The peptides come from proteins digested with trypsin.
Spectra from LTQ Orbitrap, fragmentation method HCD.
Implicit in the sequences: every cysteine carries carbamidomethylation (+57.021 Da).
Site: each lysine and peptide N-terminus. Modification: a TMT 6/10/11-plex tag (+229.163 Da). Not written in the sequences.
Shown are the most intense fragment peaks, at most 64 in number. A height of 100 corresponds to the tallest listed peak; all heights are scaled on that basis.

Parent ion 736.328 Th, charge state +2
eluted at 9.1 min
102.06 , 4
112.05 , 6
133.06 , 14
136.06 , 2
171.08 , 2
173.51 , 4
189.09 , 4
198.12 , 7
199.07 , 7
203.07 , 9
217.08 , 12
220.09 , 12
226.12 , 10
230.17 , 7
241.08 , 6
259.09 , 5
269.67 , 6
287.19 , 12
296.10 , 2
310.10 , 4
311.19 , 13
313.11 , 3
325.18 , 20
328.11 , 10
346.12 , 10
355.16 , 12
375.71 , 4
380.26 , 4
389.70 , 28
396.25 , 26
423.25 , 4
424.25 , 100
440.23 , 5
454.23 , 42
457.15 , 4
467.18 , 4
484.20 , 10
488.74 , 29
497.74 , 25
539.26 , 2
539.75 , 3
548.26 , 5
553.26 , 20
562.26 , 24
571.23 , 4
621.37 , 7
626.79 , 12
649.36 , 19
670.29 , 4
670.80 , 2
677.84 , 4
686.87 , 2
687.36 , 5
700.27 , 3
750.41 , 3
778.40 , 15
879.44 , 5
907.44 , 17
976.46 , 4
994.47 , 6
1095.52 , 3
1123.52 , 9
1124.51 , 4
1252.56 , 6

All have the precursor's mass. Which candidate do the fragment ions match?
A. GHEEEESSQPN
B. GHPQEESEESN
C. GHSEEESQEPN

Final answer: B, GHPQEESEESN.

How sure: secure, 99%
Assigned peaks: 133.06 = y1, 220.09 = y2, 287.19 = b1, 424.25 = b2, 649.36 = b4, 778.40 = b5, 389.70 = b5²⁺, 907.44 = b6, 454.23 = b6²⁺, 994.47 = b7, 497.74 = b7²⁺, 1123.52 = b8, 562.26 = b8²⁺, 1252.56 = b9, 626.79 = b9²⁺, 670.29 = b10²⁺, 203.07 = y2-NH3, 976.46 = b7-H2O, 488.74 = b7-H2O²⁺, 553.26 = b8-H2O²⁺, 396.25 = a2, 621.37 = a4, 750.41 = a5, 1095.52 = a8, 189.09 = ES-CO internal, 198.12 = PQ-CO internal, 199.07 = ES-H2O internal, 217.08 = ES internal, 226.12 = PQ internal, 241.08 = EE-H2O internal, 259.09 = EE internal, 328.11 = EES-H2O internal, 346.12 = EES internal, 355.16 = PQE internal, 484.20 = PQEE internal, 571.23 = PQEES internal, 700.27 = PQEESE internal, 102.06 = Imm-E, 230.17 = cleaved tag